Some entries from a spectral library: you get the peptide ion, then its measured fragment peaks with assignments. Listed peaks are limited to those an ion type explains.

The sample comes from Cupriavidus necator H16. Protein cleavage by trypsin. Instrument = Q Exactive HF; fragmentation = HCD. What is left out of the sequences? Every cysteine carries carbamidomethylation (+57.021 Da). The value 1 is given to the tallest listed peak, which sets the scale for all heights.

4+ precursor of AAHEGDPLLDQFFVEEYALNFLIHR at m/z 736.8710
(219.149 0.11) <FV-CO internal>
(229.118 0.15) <LD internal>
(244.093 0.26) <DQ internal>
(247.144 0.06) <FV internal>
(259.093 0.06) <EE internal>
(267.149 0.10) <FF-CO internal>
(280.141 0.07) <b3>
(295.143 0.09) <FF internal>
(312.178 0.27) <y2>
(339.645 0.22) <b7^2+>
(357.177 0.08) <LDQ internal>
(358.159 0.05) <VEE internal>
(376.186 0.05) <FVE internal>
(391.161 0.13) <DQF internal>
(396.188 0.12) <b8^2+>
(409.183 0.08) <b4>
(425.261 0.20) <y3>
(439.157 0.10) <HEGD internal>
(439.256 0.04) <DPLL internal>
(452.729 0.07) <b9^2+>
(510.242 0.08) <b10^2+>
(538.229 0.06) <DQFF internal>
(538.346 0.15) <y4>
(563.221 0.23) <b6-H2O>
(573.825 0.04) <y9^2+>
(581.231 0.54) <b6>
(638.347 0.05) <y10^2+>
(647.806 0.04) <b12^2+>
(678.284 0.40) <b7>
(685.414 0.14) <y5>
(702.867 0.17) <y11^2+>
(752.401 0.22) <y12^2+>
(763.375 0.15) <a8>
(791.368 1.00) <b8>
(799.457 0.34) <y6>
(825.935 0.31) <y13^2+>
(899.470 0.19) <y14^2+>
(904.452 0.18) <b9>
(912.541 0.28) <y7>
(954.989 0.12) <y15-NH3^2+>
(963.501 0.05) <y15^2+>
(964.001 0.07) <y15^2+ iso1>
(983.578 0.38) <y8>
(1019.479 0.11) <b10>
(1021.013 0.16) <y16^2+>
(1077.555 0.07) <y17^2+>
(1146.641 0.33) <y9>
(1147.531 0.10) <b11>
(1275.684 0.24) <y10>
(1404.727 0.40) <y11>
(1503.800 0.18) <y12>
(1650.870 0.07) <y13>
Confidence in the match: high, 99%

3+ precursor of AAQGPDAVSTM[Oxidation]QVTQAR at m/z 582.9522
(143.082 0.22) <b2>
(175.119 0.23) <y1>
(200.103 0.04) <AQ internal>
(213.087 0.05) <PD internal>
(230.114 0.05) <TQ internal>
(246.156 0.20) <y2>
(270.108 0.14) <GPD internal>
(271.140 0.20) <b3>
(284.124 0.13) <PDA internal>
(328.162 0.10) <b4>
(341.145 0.13) <GPDA internal>
(342.693 0.04) <y6-H2O^2+>
(374.214 0.22) <y3>
(383.191 0.05) <PDAV internal>
(425.215 0.07) <b5>
(464.181 0.04) <STM[Oxidation]Q internal>
(475.263 1.00) <y4>
(475.741 0.04) <y8^2+>
(540.244 0.04) <b6>
(574.332 0.46) <y5>
(611.278 0.13) <b7>
(685.361 0.14) <y6-NH3>
(702.390 0.73) <y6>
(710.346 0.16) <b8>
(785.426 0.10) <y7-CH4SO>
(849.424 0.18) <y7>
(886.471 0.05) <y8-CH4SO>
(887.475 0.05) <y8-CH4SO iso1>
(950.471 0.05) <y8>
(973.504 0.19) <y9-CH4SO>
(1037.512 0.27) <y9>
Confidence in the match: high, 99%